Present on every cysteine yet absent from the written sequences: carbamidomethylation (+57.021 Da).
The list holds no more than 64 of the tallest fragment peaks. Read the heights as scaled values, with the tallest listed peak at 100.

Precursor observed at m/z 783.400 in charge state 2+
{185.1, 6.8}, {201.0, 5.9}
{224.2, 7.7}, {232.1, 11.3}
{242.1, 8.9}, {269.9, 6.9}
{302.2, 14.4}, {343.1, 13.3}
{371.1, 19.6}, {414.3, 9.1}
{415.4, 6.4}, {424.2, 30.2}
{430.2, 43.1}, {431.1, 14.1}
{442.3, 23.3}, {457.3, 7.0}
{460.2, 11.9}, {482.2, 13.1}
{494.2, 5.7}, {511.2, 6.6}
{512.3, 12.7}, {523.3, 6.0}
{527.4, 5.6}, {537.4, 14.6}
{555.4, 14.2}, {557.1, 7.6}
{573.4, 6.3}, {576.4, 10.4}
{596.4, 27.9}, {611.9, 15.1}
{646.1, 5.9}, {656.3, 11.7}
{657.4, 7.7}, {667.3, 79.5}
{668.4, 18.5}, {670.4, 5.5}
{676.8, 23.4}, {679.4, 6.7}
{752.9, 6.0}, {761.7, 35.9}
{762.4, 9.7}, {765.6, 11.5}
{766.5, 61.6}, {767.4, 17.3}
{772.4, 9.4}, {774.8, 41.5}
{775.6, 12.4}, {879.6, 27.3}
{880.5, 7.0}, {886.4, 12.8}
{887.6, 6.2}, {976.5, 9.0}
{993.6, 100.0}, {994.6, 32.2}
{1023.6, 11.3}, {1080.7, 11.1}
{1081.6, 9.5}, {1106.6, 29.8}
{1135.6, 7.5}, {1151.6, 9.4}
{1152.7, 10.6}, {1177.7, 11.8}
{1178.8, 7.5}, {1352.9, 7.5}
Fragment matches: 482.2 y4, 596.4 y5, 667.3 y6, 766.5 y7, 879.6 y8, 993.6 y9, 1106.6 y10, 1177.7 y11, 460.2 b5, 573.4 b6, 976.5 y9-NH3, 242.1 b3-H2O, 371.1 b4-H2O, 442.3 b5-H2O, 555.4 b6-H2O, 670.4 b7-NH3, 232.1 a3 or y2, 774.8 precursor-H2O++, 668.4 y6 13C, 767.4 y7 13C, 880.5 y8 13C, 994.6 y9 13C, 1178.8 y11 13C
Candidate sequences:
  GTTEAINLVANSYGR (confidence 0.99)
PTMs: none | Elemental formula: C66H108N20O24 | Calculated mass: 1564.7845 Da | Matched intensity: 55% | Backbone bonds with an ion: 8 of 14 | Precursor neutral mass: 1564.785 Da | Order taken from the database: G1-E4, S12-R15

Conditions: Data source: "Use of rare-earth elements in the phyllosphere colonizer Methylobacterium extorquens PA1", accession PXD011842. Organism(s): Methylorubrum extorquens PA1. Sample details: strain: PA1; material: bacterial cells. The proteins had been digested by trypsin. The spectra come from Orbitrap Fusion, and fragmentation was by HCD. The fragment scans are low resolution (about ±0.5 m/z).